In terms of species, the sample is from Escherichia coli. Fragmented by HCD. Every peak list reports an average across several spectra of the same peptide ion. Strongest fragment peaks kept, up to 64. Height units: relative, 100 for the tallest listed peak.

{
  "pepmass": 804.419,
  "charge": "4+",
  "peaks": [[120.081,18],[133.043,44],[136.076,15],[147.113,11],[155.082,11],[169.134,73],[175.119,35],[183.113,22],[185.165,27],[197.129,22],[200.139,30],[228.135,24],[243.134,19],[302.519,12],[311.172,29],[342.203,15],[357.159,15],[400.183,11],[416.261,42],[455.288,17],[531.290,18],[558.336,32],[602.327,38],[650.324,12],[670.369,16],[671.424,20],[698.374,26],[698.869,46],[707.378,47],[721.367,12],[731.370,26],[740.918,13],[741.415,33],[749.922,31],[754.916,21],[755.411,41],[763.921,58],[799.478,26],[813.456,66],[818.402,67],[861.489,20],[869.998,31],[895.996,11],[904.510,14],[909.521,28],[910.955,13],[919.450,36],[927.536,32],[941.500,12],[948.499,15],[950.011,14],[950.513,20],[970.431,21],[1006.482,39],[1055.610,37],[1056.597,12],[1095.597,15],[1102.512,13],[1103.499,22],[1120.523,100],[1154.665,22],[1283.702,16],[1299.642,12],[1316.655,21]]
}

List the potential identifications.
QVLDTLLEHHVAGIVLC[Carbamidomethyl]PVNSTSEADLQR (0.99)

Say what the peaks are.
y1 +R: 175.119
y3 +LQ: 416.261
y4 +D: 531.290
y5 +A: 602.327
y6 +E: 731.370
y7 +S: 818.402
y8 +T: 919.450
y9 +S: 1006.482
y10 +N: 1120.523
y12 +PV: 1316.655
b2 +QV: 228.135
b13^2+: 707.378
b14^2+ +I: 763.921
b15^2+ +V: 813.456
b16^2+ +L: 869.998
b17^2+ +C[Carbamidomethyl]: 950.011
y10-18: 1102.512
y10-17: 1103.499
b13-18^2+: 698.374
b13-17^2+: 698.869
b14-18^2+: 754.916
b14-17^2+: 755.411
b16-17^2+: 861.489
b17-17^2+: 941.500
a2: 200.139
int(PV-28): 169.134
int(PV): 197.129
int(LE): 243.134
int(PVN): 311.172
int(C[Carbamidomethyl]PV): 357.159
immonium C(cam): 133.043
b17^2+ iso1: 950.513

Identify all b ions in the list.
b2, b13, b14, b15, b16 and b17.

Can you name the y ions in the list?
y1, y3, y4, y5, y6, y7, y8, y9, y10 and y12.

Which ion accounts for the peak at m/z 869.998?
That's b16^2+ at m/z 869.998, in other words the first 16 residues (QVLDTLLEHHVAGIVL), charge 2+.